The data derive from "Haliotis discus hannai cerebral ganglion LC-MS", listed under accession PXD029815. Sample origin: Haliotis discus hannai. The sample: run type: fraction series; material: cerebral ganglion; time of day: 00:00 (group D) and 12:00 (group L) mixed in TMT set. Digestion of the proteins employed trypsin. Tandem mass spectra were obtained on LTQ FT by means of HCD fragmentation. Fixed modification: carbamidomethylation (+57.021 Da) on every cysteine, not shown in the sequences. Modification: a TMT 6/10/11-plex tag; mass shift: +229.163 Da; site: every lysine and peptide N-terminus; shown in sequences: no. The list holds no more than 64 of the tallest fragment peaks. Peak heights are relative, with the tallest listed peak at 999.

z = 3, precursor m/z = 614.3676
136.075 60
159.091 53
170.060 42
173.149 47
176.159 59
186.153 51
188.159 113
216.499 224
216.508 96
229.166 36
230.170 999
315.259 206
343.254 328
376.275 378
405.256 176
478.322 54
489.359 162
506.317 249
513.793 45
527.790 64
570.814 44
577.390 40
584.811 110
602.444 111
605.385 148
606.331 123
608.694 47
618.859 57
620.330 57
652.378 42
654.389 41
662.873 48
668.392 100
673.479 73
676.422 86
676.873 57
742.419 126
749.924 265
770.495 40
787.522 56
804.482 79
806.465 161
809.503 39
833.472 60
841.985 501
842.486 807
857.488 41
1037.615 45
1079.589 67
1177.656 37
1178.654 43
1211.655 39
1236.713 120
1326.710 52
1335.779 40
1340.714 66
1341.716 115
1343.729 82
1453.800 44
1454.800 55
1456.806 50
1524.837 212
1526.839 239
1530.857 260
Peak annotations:
y1	376.275
y2	489.359
y3	602.444
y4	673.479
y5	787.522
y7	1037.615
y9	1236.713
y9^2	618.859
y10	1335.779
y10^2	668.392
y11^2	749.924
b1	343.254
b2	506.317
b3	605.385
b4	676.422
b5	804.482
y5-NH3	770.495
a1	315.259
a2	478.322
a3	577.390
precursor-NH3^3	608.694
imm Y	136.075
cleaved tag	230.170
Peptide: LYVAQVENALLK + a sodium ion in place of a proton (+21.982 Da) (site open)
Conf.: 90%
Also possible: none
Protein match: Hemocyanin type 1 (A0A7R6RYX0)